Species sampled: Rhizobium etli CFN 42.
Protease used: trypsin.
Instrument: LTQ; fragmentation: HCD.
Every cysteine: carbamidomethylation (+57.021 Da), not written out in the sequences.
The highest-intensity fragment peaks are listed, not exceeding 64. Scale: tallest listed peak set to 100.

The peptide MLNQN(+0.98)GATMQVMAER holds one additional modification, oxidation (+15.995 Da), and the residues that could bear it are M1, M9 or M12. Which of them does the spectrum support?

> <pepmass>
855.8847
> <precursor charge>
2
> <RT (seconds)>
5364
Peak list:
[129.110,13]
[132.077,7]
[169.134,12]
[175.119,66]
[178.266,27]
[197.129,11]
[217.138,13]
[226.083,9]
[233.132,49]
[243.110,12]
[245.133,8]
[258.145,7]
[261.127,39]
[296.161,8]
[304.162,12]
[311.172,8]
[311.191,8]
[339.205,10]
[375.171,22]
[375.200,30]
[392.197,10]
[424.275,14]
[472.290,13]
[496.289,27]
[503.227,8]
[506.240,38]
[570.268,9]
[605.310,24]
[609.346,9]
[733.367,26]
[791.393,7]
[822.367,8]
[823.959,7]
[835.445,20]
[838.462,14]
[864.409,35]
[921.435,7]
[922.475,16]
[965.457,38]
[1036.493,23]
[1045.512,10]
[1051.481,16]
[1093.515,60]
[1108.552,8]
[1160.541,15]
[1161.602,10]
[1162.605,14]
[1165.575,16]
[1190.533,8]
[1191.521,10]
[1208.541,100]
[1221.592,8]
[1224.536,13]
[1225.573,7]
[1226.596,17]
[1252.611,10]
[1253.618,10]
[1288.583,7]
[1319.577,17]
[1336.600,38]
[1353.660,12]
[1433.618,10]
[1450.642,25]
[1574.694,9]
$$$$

The modification resides on M1; written in full, M(+15.99)LNQN(+0.98)GATMQVMAER. Ion evidence (b2 at 261.127, y10 at 1093.515 and y11 at 1208.541) fits M1, not M9. b2 at 261.127, y10 at 1093.515 and y11 at 1208.541 will fit M1 but will not fit M12.

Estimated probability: 99%
Fragment ions:
- y1, 175.119
- b2-CH4SO, 197.129
- a2, 233.132
- internal-NQ, 243.110
- b2, 261.127
- y2, 304.162
- b3-CH4SO, 311.172
- b3, 375.171
- y3, 375.200
- b4, 503.227
- y4, 506.240
- y5, 605.310
- y6, 733.367
- y7, 864.409
- y8, 965.457
- y9, 1036.493
- y10, 1093.515
- y11-H2O, 1190.533
- y11-NH3, 1191.521
- y11, 1208.541
- y12-NH3, 1319.577
- y12, 1336.600
- y13-NH3, 1433.618
- y13, 1450.642